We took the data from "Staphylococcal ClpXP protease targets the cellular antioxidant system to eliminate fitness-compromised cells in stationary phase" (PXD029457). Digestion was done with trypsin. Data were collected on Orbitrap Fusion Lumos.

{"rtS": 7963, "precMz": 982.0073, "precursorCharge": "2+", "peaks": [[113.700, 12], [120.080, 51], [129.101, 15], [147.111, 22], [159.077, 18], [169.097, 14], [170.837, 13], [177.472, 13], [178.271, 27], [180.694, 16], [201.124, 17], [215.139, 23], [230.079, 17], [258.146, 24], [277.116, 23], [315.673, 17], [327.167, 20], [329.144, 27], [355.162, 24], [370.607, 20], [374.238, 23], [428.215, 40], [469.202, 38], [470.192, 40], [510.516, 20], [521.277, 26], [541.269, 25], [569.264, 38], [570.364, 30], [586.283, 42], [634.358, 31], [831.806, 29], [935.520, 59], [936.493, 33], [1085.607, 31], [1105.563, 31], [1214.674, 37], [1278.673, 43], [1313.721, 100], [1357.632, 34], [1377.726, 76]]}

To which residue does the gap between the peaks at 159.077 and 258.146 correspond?
The match is valine (V): gap 99.069, residue mass 99.068.

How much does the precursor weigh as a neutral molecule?
Neutral mass = 2 × (m/z − 1.00728) = 1962.000 Da.

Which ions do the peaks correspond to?
147.111: y(1)
374.238: y(3)
521.277: y(4)
634.358: y(5)
935.520: y(8)
1278.673: y(11)
1377.726: y(12)
159.077: b(2)
258.146: b(3)
586.283: b(6)
129.101: y(1)-H2O
570.364: y(5)-CH4SO
1313.721: y(12)-CH4SO
355.162: b(4)-H2O
469.202: b(5)-H2O
470.192: b(5)-NH3
569.264: b(6)-NH3
215.139: TI internal
230.079: DN internal
329.144: VDN internal
428.215: VDNV internal

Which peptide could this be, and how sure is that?
#1 SAVDNVVEDVSTIIM(ox)NIK [very high, 99%]

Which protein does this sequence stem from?
DNA-directed RNA polymerase subunit alpha (rpoA, P66705), residues 66 to 83.

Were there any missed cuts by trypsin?
No missed sites.

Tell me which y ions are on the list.
y1, y3, y4, y5, y8, y11 and y12.